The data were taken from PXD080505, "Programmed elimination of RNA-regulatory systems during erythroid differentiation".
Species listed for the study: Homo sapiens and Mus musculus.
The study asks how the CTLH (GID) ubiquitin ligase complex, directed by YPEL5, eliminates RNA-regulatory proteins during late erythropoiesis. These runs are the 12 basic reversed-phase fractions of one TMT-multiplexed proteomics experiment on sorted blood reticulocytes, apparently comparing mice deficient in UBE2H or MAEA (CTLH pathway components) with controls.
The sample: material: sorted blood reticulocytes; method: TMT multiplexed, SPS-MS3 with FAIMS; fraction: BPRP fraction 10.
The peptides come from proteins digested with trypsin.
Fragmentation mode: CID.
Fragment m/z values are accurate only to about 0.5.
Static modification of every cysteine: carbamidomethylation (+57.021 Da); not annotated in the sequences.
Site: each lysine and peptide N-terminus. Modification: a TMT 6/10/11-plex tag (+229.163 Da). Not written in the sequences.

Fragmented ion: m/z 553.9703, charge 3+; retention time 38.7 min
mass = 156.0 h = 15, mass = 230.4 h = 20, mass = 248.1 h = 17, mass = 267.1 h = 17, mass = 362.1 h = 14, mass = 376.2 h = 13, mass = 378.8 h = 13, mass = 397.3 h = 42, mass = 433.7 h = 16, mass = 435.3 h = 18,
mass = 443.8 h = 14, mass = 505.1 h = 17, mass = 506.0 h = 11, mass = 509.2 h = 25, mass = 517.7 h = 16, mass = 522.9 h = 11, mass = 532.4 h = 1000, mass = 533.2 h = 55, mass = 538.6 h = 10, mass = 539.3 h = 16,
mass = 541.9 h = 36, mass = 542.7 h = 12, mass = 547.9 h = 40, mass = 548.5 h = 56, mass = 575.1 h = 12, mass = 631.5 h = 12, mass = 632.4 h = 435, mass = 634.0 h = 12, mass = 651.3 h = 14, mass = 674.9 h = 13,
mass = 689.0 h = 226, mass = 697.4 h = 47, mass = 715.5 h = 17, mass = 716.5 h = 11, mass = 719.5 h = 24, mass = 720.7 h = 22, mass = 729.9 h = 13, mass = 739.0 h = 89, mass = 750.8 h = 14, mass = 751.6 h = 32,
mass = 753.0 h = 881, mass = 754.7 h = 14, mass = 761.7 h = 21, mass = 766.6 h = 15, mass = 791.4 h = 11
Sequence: LKGEMMDLQH (confident)
Formula: C66[13C]8H124N16[15N]2O20S2
Monoisotopic mass: 1658.8890 Da
Matched intensity: 47%
Cleavage: one end was not made by the enzyme
Ion assignments: 397.3 (y3); 509.2 (b5++); 632.4 (b7++); 689.0 (b8++); 753.0 (b9++)